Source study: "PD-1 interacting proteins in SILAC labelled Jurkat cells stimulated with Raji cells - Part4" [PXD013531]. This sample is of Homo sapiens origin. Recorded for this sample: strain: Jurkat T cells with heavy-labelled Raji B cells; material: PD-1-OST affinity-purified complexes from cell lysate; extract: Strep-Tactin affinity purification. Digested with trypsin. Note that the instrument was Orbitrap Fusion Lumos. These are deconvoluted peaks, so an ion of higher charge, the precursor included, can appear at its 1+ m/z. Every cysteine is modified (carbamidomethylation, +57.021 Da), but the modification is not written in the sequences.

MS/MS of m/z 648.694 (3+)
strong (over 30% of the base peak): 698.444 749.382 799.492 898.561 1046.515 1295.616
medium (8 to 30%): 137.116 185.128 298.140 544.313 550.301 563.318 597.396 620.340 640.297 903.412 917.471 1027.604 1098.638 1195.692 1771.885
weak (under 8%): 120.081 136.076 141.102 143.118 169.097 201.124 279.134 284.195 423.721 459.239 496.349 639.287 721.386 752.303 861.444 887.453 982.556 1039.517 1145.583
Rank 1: R[Label:13C(6)15N(4)]EPAVGEPAEVTTTVLVR[Label:13C(6)15N(4)]
Probability: 99%
Mods: a heavy SILAC label on R1 and a heavy SILAC label on R18 | Monoisotopic mass: 1943.0591 Da | Matched intensity: 69% | Cleavages seen: 12 of 17 | Source protein: Intercellular adhesion molecule 1 (ICAM1, P05362) | Species: Homo sapiens
Peak annotations:
  141.102 int(PA-CO)
  169.097 int(PA)
  185.128 y1
  201.124 int(VT)
  279.134 b2-NH3
  284.195 y2
  298.140 int(EPA)
  423.721 b8++
  459.239 b9++
  496.349 y4
  563.318 b5
  597.396 y5
  620.340 b6
  698.444 y6
  721.386 a7
  749.382 b7
  799.492 y7
  898.561 y8
  917.471 b9
  1027.604 y9
  1046.515 b10
  1098.638 y10
  1145.583 b11
  1195.692 y11